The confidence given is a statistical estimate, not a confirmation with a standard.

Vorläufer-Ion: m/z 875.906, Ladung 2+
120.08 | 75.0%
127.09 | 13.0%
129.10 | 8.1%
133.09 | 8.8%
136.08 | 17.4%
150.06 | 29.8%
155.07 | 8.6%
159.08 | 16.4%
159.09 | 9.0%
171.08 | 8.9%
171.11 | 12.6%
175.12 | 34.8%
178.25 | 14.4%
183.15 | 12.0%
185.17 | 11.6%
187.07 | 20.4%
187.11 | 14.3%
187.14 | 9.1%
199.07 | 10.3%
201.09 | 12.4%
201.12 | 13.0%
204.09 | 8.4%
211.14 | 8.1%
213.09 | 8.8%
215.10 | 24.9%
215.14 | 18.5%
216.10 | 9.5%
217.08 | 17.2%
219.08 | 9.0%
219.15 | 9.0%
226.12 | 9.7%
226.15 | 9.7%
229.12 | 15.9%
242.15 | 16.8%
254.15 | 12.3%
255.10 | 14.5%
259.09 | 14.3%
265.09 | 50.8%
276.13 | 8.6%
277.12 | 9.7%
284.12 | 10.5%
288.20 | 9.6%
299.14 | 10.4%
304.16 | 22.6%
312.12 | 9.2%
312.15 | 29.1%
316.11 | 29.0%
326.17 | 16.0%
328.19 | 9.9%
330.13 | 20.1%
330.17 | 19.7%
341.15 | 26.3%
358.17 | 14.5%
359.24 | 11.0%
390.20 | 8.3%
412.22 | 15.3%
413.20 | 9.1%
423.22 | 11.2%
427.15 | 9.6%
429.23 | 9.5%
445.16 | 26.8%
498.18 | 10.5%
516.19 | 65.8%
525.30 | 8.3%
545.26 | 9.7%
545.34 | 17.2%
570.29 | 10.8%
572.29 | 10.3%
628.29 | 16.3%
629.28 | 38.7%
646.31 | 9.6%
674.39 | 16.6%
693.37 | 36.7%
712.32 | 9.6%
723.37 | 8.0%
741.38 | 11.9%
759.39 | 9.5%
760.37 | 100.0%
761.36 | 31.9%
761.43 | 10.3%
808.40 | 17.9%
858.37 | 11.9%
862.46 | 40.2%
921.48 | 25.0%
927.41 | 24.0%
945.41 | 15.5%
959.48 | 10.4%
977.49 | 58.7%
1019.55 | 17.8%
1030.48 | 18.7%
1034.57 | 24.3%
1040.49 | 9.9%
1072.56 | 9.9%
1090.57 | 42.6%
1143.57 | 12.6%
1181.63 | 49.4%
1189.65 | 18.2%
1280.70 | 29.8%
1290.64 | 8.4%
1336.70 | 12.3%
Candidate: DAEEAISQTIDTIVDM
Chance of being right: 0.99
Runners-up: -
PTMs: none | Calculated monoisotopic mass: 1749.7979 Da | Share of listed intensity explained: 19% | Bond coverage: 8 of 15 | From protein: Collagen alpha-1(VI) chain (COL6A1, P12109) | Residues: 223-238 | Protein's organism: Homo sapiens | Stretches of unproven order: D1-A2, S7-T9, I10-V14
Peak assignments: 516.19 b5+, 265.09 y2+, 629.28 b6+, 150.06 y1+, 316.11 b3+, 445.16 b4+, 927.41 b9-H2O+, 187.07 b2+, 159.08 a2+, 945.41 b9+, 498.18 b5-H2O+, 1040.49 b10-H2O+, 427.15 b4-H2O+

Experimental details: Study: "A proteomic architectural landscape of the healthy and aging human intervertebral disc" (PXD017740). Organism: Homo sapiens. The sample: material: intervertebral disc; extract: 4M guanidine hydrochloride extract, tryptic peptides; fraction: high pH reversed-phase fraction 2. Proteins were proteolysed with trypsin. Data were collected with HCD fragmentation on Orbitrap Fusion Lumos.